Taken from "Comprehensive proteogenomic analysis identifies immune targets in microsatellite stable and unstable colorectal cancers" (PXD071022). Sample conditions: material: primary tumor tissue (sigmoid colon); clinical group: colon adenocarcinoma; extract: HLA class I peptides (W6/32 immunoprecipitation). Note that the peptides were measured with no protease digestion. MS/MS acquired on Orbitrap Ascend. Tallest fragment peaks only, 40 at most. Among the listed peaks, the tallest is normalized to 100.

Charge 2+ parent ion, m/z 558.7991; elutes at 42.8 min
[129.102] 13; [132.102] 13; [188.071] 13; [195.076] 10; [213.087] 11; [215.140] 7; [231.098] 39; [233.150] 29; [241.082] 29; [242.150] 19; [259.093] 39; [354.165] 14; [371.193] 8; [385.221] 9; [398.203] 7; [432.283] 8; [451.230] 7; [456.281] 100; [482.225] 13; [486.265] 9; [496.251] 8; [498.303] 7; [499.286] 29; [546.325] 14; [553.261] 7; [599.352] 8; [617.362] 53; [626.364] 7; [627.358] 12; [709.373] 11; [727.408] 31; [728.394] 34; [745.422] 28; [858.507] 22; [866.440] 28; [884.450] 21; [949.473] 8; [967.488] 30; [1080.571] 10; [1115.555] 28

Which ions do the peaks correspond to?
132.10 y1+ +L, 233.15 y2+ +T, 432.28 y4+ +KA, 546.33 y5+ +N, 617.36 y6+ +A, 745.42 y7+ +Q, 858.51 y8+ +L, 259.09 b2+ +EE, 884.45 b8+, 215.14 y2-H2O+, 599.35 y6-H2O+, 727.41 y7-H2O+, 728.39 y7-NH3+, 241.08 b2-H2O+, 354.17 b3-H2O+, 482.23 b4-H2O+, 553.26 b5-H2O+, 398.20 b7-H2O++, 866.44 b8-H2O+, 967.49 b9-H2O+, 231.10 a2+, 242.15 internal LQ, 371.19 internal ELQ, 385.22 internal ANKA

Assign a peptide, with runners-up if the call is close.
EELQANKATL
Confidence: very strong

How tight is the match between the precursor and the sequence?
By calculation the m/z is 558.7984, which means an error of +1.2 ppm.

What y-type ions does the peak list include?
y1, y2, y4, y5, y6, y7 and y8.

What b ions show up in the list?
b2 and b8.